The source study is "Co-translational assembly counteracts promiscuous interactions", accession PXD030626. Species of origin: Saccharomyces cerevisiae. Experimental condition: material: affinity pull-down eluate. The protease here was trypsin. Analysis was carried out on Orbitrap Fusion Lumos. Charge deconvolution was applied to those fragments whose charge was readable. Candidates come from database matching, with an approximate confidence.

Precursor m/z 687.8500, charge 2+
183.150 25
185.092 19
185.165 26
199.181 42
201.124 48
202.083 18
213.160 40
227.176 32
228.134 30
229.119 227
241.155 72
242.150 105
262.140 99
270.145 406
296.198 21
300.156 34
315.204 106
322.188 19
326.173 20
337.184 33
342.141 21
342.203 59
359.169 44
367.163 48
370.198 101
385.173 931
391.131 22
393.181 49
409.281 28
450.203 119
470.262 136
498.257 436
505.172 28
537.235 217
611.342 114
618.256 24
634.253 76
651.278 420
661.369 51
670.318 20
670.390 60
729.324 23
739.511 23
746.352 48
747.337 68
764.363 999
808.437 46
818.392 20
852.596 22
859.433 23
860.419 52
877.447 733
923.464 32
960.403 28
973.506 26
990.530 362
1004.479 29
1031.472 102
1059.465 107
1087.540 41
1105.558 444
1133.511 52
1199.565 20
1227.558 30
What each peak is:
  764.363 y7
  385.173 b4
  877.447 y8
  1105.558 y10
  498.257 b5
  651.278 y6
  270.145 b3
  990.530 y9
  229.119 internal LD
  537.235 y5
  470.262 a5
  450.203 y4
  611.342 b6
  242.150 a3
  262.140 y2
  634.253 y6-NH3
  747.337 y7-NH3
  342.203 internal LDL
  860.419 y8-NH3
  393.181 y3
  746.352 y7-H2O
  201.124 internal LD-CO
  367.163 b4-H2O
  199.181 internal LI-CO
  1087.540 y10-H2O
  300.156 internal ALD
  227.176 internal LI
  228.134 internal LN
  973.506 y9-NH3
  859.433 y8-H2O
  391.131 internal SGMD
  202.083 internal NS
Leading candidate: (fo)-GALDLILNSGMDK
ID confidence: 90%
PTMs: formylation on the N-terminus | Molecular formula: C58H99N15O21S | Explained intensity: 83% | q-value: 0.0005 | Organism: Saccharomyces cerevisiae | Precursor neutral mass: 1373.685 Da